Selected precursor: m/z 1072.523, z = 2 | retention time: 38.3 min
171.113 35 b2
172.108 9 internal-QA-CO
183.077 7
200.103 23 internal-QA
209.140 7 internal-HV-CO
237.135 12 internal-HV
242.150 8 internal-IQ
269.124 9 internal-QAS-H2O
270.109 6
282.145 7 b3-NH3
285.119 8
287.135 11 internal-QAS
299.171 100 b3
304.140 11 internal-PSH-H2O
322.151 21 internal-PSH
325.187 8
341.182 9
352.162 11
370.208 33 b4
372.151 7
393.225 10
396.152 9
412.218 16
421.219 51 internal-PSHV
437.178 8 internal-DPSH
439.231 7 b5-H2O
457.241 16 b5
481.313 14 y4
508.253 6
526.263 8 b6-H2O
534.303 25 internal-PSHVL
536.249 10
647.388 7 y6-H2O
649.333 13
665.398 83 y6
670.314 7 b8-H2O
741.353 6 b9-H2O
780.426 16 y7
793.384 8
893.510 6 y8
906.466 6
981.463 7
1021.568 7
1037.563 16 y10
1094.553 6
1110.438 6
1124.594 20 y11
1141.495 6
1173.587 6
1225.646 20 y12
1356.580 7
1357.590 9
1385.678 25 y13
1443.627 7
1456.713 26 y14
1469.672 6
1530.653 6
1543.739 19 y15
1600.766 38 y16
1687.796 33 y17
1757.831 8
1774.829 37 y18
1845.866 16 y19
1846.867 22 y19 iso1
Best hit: GIQASSGSAC(cam)TSGSLDPSHVLL 99%
PTMs: carbamidomethylation on C10; Monoisotopic mass: 2143.0215 Da; Share of listed intensity explained: 79%; Backbone bonds with an ion: 15 of 21; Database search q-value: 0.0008; Observed mass: 2143.031 Da

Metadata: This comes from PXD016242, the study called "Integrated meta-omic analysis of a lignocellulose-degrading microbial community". Conditions of this sample: organism: SEM1b microbial consortium (Ruminiclostridium thermocellum, Coprothermobacter proteolyticus, Methanothermobacter thermautotrophicus and others); material: cells from culture; medium: spruce cellulose medium; time: 38 h. Cleaved with trypsin. MS2 spectra: HCD, acquired on Q Exactive.